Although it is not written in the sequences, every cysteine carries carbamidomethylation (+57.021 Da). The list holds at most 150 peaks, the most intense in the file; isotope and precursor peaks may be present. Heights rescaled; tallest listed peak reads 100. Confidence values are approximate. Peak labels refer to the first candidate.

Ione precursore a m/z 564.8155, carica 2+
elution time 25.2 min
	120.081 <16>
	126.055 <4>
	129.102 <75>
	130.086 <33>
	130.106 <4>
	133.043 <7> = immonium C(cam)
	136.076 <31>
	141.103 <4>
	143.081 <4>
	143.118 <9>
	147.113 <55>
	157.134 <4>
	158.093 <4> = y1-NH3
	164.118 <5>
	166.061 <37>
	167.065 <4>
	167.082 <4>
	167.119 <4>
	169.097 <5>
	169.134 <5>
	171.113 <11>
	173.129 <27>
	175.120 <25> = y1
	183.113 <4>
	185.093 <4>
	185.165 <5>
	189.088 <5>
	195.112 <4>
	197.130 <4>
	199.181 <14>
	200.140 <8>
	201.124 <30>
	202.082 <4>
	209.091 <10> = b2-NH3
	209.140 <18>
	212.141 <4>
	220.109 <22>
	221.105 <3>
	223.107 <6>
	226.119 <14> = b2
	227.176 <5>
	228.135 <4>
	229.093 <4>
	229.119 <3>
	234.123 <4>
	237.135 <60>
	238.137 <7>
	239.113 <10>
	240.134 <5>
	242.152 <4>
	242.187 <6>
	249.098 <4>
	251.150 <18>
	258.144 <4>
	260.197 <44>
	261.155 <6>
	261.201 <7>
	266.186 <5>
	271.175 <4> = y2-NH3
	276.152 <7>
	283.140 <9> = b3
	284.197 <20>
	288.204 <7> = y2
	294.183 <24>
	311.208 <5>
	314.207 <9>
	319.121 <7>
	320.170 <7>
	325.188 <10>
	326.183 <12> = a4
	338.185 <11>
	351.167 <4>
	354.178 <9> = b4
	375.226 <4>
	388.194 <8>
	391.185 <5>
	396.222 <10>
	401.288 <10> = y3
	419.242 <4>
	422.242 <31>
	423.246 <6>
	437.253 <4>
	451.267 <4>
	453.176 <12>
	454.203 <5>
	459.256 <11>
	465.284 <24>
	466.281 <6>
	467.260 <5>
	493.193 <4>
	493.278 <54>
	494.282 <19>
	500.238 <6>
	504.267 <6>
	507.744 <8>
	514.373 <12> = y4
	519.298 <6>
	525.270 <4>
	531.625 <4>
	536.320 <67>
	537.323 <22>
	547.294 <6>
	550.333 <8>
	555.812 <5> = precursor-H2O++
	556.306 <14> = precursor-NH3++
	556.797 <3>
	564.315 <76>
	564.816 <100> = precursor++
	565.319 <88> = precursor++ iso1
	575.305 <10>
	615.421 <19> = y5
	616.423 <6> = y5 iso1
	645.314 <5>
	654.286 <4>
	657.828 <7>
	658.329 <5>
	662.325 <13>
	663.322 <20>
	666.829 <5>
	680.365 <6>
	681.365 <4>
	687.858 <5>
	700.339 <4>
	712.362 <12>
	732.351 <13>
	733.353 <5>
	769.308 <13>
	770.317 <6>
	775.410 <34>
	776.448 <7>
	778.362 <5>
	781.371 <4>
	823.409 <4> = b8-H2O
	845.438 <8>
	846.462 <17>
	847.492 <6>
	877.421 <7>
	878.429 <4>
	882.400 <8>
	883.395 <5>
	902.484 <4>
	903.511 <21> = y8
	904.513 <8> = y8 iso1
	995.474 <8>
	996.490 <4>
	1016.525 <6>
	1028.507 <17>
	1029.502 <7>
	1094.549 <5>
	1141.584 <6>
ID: KN[-17.0265]GACTIILR 35%; or something unlisted 65%
Precursor neutral mass: 1127.616 Da

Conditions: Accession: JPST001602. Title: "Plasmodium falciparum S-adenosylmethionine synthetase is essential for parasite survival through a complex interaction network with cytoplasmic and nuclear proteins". Biotin labelling (50 µM); streptavidin bead enrichment; SP3 tryptic digestion; nanoLC on HSS-T3 C18 with a 40-min gradient; Orbitrap Exploris 480 positive-mode DDA Top10; label-free quantification in MaxQuant; three technical replicates. Sample conditions: organism: Plasmodium falciparum; strain: NF54; extract: streptavidin pull-down of biotinylated proteins; method: nanoLC-MS/MS Orbitrap Exploris 480 DDA positive mode. The proteins had been digested by trypsin. Fragmentation = HCD.